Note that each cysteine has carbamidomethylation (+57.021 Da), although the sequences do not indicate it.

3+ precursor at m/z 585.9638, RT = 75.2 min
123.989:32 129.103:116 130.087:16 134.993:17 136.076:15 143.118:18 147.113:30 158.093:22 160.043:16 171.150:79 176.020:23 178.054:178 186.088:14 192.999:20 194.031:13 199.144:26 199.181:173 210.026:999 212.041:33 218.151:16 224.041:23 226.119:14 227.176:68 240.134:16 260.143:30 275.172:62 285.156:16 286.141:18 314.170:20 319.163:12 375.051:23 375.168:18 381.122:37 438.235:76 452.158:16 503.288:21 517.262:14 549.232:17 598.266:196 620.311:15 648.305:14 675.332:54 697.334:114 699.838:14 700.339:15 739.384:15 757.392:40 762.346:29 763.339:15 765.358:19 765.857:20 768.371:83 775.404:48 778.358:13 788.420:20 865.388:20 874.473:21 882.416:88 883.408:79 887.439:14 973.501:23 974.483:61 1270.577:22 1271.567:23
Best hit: IIMKDSSVNAVCYGAK (secure, 99%)
Matched intensity: 40%
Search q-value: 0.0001
Ion assignments: 147.113 = y1 | 218.151 = y2 | 275.172 = y3 | 438.235 = y4 | 598.266 = y5 | 697.334 = y6 | 768.371 = y7 | 882.416 = y8 | 1270.577 = y12 | 699.838 = y13(2+) | 765.358 = y14(2+) | 227.176 = b2 | 775.404 = b7 | 874.473 = b8 | 129.103 = y1-H2O | 130.087 = y1-NH3 | 865.388 = y8-NH3 | 757.392 = b7-H2O | 199.181 = a2 | 285.156 = int(VNA) | 375.168 = int(MKD) | 381.122 = int(CYG) | 452.158 = int(CYGA) | 136.076 = immonium Y | 700.339 = y13(2+) isotope | 765.857 = y14(2+) isotope

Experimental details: The sample was taken from Drosophila melanogaster. Recorded for this sample: material: whole adult flies; extract: anti-GFP immunoprecipitate. Proteins were subjected to digestion with trypsin. Data were collected on Q Exactive.